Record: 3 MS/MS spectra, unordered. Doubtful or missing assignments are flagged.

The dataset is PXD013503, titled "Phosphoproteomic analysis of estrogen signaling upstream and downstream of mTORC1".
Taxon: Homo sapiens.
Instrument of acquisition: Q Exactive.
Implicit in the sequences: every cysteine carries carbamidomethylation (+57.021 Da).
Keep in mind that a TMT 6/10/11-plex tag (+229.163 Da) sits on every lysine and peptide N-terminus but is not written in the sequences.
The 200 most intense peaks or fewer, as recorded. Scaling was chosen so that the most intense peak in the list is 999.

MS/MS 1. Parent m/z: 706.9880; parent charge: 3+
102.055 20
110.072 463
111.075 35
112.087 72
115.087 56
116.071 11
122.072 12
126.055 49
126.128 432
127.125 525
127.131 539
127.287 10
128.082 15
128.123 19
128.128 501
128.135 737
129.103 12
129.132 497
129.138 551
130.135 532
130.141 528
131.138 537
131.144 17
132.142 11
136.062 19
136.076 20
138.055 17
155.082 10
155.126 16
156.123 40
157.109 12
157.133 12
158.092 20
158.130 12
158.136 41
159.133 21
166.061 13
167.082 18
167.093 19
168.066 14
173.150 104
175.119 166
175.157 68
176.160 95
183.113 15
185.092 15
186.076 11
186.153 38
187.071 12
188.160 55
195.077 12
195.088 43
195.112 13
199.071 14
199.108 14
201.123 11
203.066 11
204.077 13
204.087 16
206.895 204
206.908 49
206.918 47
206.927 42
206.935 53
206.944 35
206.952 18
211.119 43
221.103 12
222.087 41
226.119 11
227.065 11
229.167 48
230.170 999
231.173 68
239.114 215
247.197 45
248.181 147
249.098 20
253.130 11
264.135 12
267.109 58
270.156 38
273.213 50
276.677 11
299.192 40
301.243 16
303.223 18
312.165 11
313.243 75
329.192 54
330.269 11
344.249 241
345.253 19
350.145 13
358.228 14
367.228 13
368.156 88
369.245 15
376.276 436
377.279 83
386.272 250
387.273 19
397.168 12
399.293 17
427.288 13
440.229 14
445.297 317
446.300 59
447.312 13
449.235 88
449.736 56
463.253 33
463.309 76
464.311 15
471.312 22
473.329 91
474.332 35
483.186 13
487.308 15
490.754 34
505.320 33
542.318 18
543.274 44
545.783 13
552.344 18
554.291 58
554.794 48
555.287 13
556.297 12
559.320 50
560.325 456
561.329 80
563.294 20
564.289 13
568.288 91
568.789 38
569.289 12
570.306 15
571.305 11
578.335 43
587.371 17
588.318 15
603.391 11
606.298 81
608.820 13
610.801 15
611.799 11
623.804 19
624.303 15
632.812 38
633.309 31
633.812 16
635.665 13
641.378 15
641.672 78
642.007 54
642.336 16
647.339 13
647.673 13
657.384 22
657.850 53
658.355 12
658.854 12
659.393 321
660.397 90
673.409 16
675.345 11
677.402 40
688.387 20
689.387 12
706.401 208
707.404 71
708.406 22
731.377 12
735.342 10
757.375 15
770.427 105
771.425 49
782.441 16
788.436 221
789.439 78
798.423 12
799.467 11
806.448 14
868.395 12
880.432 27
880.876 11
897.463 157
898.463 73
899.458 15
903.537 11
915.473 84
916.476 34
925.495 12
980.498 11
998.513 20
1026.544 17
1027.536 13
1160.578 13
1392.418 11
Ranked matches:
1. RPS[Phospho]TEDTHEVDS[Phospho]K 0.75
2. RPST[Phospho]EDTHEVDS[Phospho]K 0.25
Marked peaks (top candidate): y1 at 376.276; y2 at 543.274; y4 at 757.375; b1 at 386.272; y2-H3PO4 at 445.297; y3-H3PO4 at 560.325; y4-H3PO4 at 659.393; y5-H3PO4 at 788.436; y5-H2O at 868.395; y6-H3PO4 at 925.495; y6-H3PO4^2+ at 463.253; y7-H3PO4 at 1026.544; b3-H3PO4 at 552.344; b3-H3PO4^2+ at 276.677; b5-H3PO4 at 782.441; b6-H3PO4 at 897.463; b6-H3PO4^2+ at 449.235; b7-H3PO4 at 998.513; b8-H3PO4^2+ at 568.288; b9-H3PO4^2+ at 632.812; int. THE-H2O at 350.145; int. THE at 368.156; int. EDTH at 483.186; Imm-E at 102.055; Imm-H at 110.072; Imm-R-NH3 at 112.087; cleaved tag at 230.170; reporter at 126.128; reporter at 127.125; reporter at 127.131; reporter at 128.123; reporter at 128.128; reporter at 128.135; reporter at 129.132; reporter at 129.138; reporter at 130.135; reporter at 130.141; reporter at 131.138; reporter at 131.144; Imm-H isotope at 111.075; reporter isotope at 132.142; cleaved tag isotope at 231.173; y1 isotope at 377.279; b1 isotope at 387.273; y2-H3PO4 isotope at 446.300; b6-H3PO4^2+ isotope at 449.736; y3-H3PO4 isotope at 561.329; b8-H3PO4^2+ isotope at 568.789; b8-H3PO4^2+ 2nd isotope at 569.289; b9-H3PO4^2+ isotope at 633.309; b9-H3PO4^2+ 2nd isotope at 633.812; y4-H3PO4 isotope at 660.397; y5-H3PO4 isotope at 789.439; b6-H3PO4 isotope at 898.463; b6-H3PO4 2nd isotope at 899.458; y7-H3PO4 isotope at 1027.536

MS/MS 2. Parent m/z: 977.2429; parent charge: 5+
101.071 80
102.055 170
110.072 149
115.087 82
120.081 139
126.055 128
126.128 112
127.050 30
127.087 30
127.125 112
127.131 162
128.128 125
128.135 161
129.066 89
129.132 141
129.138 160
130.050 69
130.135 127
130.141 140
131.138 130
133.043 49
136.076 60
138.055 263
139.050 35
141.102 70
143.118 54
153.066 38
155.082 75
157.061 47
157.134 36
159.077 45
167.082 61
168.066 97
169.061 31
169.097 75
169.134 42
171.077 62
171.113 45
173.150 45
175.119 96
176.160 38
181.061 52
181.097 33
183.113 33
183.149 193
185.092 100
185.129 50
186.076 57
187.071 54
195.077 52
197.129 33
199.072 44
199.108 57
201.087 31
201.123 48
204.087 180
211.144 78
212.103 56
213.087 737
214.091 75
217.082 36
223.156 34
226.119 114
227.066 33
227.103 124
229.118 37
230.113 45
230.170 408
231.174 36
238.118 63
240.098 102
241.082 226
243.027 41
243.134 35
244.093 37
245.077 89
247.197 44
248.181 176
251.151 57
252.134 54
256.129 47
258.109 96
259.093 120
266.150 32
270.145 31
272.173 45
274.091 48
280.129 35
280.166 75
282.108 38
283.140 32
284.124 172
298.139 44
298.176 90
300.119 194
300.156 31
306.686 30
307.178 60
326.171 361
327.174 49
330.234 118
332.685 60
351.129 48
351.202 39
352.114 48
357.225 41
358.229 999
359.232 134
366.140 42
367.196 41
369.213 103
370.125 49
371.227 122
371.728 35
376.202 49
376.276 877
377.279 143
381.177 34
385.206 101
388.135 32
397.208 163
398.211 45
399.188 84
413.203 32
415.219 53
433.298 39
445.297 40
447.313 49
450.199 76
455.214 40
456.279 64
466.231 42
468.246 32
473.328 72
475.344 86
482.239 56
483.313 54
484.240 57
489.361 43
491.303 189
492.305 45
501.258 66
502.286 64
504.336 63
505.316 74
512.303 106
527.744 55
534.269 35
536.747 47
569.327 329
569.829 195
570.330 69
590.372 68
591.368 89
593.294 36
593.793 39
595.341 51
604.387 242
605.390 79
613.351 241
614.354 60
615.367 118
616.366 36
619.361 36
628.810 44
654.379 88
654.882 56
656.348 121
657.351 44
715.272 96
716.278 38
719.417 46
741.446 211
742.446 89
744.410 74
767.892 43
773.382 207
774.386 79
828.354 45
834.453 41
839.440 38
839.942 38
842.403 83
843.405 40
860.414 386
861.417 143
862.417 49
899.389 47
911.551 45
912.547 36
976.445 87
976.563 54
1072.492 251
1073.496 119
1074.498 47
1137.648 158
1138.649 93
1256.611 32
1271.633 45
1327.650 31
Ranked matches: no confident match

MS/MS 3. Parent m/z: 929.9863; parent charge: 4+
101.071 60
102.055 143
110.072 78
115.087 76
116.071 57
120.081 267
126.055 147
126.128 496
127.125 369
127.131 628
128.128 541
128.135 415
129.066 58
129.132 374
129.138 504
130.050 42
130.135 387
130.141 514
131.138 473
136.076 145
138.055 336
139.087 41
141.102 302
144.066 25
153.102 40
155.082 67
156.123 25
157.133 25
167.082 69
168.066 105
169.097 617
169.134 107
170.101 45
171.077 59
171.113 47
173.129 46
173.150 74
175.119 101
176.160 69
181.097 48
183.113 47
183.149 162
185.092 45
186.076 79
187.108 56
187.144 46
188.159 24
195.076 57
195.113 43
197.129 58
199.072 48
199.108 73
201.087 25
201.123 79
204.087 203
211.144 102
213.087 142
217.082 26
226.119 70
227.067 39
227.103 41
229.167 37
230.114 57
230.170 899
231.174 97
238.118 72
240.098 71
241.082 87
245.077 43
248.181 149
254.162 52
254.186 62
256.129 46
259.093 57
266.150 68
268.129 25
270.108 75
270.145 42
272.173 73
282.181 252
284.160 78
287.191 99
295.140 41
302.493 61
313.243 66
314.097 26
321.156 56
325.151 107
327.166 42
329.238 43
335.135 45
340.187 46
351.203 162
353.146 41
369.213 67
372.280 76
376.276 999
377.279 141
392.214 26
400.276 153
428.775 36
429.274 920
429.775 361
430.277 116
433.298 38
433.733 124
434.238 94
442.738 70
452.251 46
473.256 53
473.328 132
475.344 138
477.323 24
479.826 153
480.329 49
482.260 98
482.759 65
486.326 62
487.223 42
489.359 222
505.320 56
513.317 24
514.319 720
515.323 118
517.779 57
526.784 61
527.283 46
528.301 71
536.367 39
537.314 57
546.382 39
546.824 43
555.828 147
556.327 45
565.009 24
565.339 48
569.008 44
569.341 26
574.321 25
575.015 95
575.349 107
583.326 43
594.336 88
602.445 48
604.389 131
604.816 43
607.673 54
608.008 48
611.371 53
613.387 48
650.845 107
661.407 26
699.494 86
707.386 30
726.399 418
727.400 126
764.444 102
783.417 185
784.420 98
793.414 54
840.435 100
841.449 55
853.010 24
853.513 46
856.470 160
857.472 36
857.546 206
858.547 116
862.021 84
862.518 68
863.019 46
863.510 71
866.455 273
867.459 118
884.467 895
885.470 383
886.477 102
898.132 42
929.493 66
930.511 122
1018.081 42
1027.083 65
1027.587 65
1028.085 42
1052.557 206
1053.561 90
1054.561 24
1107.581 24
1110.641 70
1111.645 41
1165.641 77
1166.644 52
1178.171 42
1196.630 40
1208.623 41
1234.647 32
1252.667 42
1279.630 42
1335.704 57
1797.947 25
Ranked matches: unassigned